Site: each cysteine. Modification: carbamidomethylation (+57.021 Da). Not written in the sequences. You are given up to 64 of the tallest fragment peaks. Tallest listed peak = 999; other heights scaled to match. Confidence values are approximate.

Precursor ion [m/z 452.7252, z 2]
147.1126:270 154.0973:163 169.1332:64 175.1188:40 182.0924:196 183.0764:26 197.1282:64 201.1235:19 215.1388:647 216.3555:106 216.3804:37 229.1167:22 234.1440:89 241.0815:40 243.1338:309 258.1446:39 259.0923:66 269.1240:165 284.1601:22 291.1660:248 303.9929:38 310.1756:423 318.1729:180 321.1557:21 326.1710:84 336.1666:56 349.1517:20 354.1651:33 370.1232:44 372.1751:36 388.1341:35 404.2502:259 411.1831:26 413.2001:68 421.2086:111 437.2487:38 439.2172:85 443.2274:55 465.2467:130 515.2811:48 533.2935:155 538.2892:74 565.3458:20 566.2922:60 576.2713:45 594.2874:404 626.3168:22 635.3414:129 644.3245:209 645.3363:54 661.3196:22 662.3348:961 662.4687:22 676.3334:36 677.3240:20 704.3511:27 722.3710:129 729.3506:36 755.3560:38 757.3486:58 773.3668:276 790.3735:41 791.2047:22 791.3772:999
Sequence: (-17.03)-QASPVEYK (prob. 99%)
Modified residues: cyclisation to pyroglutamate on the N-terminus; Elemental formula: C41H61N9O14; Precursor error: +2.3 ppm; Matched intensity: 17%; Protein's organism: Bos taurus; Observed mass: 903.436 Da; Stretches of unproven order: Q1-A2
Peak identities:
147.1126 270 y(1)
154.0973 163 none
169.1332 64 none
175.1188 40 none
182.0924 196 none
183.0764 26 b(2)
197.1282 64 none
201.1235 19 none
215.1388 647 none
216.3555 106 none
216.3804 37 none
229.1167 22 none
234.1440 89 none
241.0815 40 none
243.1338 309 none
258.1446 39 none
259.0923 66 none
269.1240 165 none
284.1601 22 none
291.1660 248 none
303.9929 38 none
310.1756 423 y(2)
318.1729 180 y(5)++
321.1557 21 none
326.1710 84 none
336.1666 56 none
349.1517 20 b(4)-H2O
354.1651 33 none
370.1232 44 none
372.1751 36 none
388.1341 35 none
404.2502 259 none
411.1831 26 none
413.2001 68 none
421.2086 111 y(3)-H2O
437.2487 38 none
439.2172 85 y(3)
443.2274 55 none
465.2467 130 none
515.2811 48 none
533.2935 155 none
538.2892 74 y(4)
565.3458 20 none
566.2922 60 none
576.2713 45 none
594.2874 404 none
626.3168 22 none
635.3414 129 y(5)
644.3245 209 none
645.3363 54 none
661.3196 22 none
662.3348 961 none
662.4687 22 none
676.3334 36 none
677.3240 20 none
704.3511 27 none
722.3710 129 y(6)
729.3506 36 none
755.3560 38 none
757.3486 58 none
773.3668 276 none
790.3735 41 none
791.2047 22 none
791.3772 999 none

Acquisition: Derived from Bos taurus. Conditions of this sample: material: testes parenchyma. The proteins had been digested by trypsin. These are HCD spectra acquired on Q Exactive.